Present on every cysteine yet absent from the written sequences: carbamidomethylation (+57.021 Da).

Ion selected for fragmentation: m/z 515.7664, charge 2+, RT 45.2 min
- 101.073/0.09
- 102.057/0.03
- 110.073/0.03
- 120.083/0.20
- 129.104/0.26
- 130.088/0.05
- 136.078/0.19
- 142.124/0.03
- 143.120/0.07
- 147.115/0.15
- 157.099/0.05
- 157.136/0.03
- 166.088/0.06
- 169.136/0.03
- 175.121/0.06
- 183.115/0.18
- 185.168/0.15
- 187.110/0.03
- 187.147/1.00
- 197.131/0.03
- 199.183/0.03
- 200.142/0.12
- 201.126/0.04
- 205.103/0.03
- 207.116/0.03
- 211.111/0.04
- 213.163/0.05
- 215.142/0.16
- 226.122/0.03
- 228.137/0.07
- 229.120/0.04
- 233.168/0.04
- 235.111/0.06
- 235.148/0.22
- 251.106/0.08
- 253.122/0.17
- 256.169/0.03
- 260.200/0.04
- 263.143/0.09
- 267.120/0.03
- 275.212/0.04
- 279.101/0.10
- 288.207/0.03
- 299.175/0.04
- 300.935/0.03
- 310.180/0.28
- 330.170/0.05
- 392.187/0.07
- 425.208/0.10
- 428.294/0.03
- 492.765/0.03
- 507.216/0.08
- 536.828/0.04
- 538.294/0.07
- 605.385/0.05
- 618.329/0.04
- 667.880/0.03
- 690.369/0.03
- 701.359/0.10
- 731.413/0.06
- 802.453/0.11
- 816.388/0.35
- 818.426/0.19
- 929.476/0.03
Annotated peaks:
ion	m/z
y1-H2O	129.104
y1-NH3	130.088
Imm-Y	136.078
y1	147.115
a2	187.147
b2-H2O	197.131
internal-LD-CO	201.126
b2	215.142
internal-LD	229.120
internal-DY-CO	251.106
internal-DY	279.101
y2	310.180
b3	330.170
internal-LDY	392.187
y3	425.208
internal-DYLD	507.216
y4	538.294
y5	701.359
y6	816.388
y7	929.476
Candidate peptides:
1. TLDYLDYK (50%)
2. TIDYIDYK (50%)

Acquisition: Conditions of this sample: material: bacterial cells; medium: meat simulation medium; time: exponential growth phase. Digested with trypsin. The measurements used Q Exactive HF-X as the mass spectrometer and HCD for fragmentation.